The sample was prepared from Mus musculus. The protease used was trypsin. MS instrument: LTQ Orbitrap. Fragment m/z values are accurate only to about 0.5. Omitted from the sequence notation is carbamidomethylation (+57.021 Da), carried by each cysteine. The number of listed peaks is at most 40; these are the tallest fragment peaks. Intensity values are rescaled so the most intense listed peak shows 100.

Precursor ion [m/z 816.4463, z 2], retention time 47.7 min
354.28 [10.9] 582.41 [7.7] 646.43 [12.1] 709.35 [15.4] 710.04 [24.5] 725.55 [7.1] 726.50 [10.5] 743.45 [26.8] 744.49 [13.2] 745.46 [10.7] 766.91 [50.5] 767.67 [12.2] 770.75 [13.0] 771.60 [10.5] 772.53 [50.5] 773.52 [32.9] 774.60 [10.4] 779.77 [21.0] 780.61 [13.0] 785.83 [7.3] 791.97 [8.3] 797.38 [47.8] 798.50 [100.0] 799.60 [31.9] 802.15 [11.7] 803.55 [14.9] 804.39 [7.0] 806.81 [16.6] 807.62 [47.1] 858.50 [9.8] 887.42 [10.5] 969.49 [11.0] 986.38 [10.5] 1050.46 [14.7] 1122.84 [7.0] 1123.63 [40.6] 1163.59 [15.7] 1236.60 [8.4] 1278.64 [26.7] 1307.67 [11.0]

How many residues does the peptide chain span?
14 residues in total.

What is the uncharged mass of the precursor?
1630.878 Da, obtained as 2 × (m/z − 1.00728).

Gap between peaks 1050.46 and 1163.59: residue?
Between the peaks lies a gap of 113.13, matching leucine or isoleucine (L/I), for which the residue mass is 113.08.

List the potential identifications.
VPQAIHQLYLDSNK(+6.02) (confidence 99%)

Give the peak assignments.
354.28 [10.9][y3] 582.41 [7.7][y5] 646.43 [12.1][b6] 709.35 [15.4][y12-18^2+] 710.04 [24.5][none] 725.55 [7.1][none] 726.50 [10.5][none] 743.45 [26.8][none] 744.49 [13.2][none] 745.46 [10.7][none] 766.91 [50.5][y13^2+] 767.67 [12.2][none] 770.75 [13.0][none] 771.60 [10.5][none] 772.53 [50.5][none] 773.52 [32.9][none] 774.60 [10.4][none] 779.77 [21.0][none] 780.61 [13.0][none] 785.83 [7.3][none] 791.97 [8.3][none] 797.38 [47.8][none] 798.50 [100.0][none] 799.60 [31.9][none] 802.15 [11.7][none] 803.55 [14.9][none] 804.39 [7.0][none] 806.81 [16.6][none] 807.62 [47.1][precursor-18^2+] 858.50 [9.8][y7] 887.42 [10.5][b8] 969.49 [11.0][y8-17] 986.38 [10.5][y8] 1050.46 [14.7][b9] 1122.84 [7.0][none] 1123.63 [40.6][y9] 1163.59 [15.7][b10] 1236.60 [8.4][y10] 1278.64 [26.7][b11] 1307.67 [11.0][y11]

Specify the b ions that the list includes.
b6, b8, b9, b10 and b11.

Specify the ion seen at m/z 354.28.
The peak at m/z 354.28 is the ion y3, which here means the last 3 residues (SNK), charge 1+.